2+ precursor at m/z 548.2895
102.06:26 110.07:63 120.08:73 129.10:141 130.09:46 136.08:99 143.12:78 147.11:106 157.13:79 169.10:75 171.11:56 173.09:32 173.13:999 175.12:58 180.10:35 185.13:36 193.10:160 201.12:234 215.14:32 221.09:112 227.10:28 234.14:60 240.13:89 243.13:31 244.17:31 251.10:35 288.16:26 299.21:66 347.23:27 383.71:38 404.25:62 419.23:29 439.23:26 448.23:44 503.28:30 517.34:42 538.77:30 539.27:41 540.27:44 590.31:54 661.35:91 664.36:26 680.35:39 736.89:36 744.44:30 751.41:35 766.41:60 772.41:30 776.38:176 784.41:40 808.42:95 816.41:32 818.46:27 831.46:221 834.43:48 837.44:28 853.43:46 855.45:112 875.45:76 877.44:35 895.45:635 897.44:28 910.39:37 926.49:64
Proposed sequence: SISGSM(+15.99)IGSIK, probability 0.99
PTMs: oxidation on M6
Chemical formula: C45H82N12O17S
Calculated mass: 1094.5642 Da
Precursor mass error: +0.3 ppm
Share of listed intensity explained: 54%
Bonds covered: 8 of 10
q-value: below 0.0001
Precursor neutral mass: 1094.564 Da
Order not shown by the fragments: S1-I2, S9-I10
Ion assignments: a2 = 173.13, y9 = 895.45, b2 = 201.12, y9-CH4SO = 831.46, y1-H2O = 129.10, y1 = 147.11, y8 = 808.42, internal IG-CO = 143.12, y4 = 404.25, internal IG = 171.11, y1-NH3 = 130.09, y9^2 = 448.23, y5 = 517.34, y7 = 751.41, y9-H2O = 877.44, y3 = 347.23, y9-H2O^2 = 439.23, y6 = 664.36, b3 = 288.16

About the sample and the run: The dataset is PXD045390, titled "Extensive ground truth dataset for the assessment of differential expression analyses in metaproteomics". Proteins were proteolysed with trypsin. Instrument: Orbitrap Exploris 480, HCD.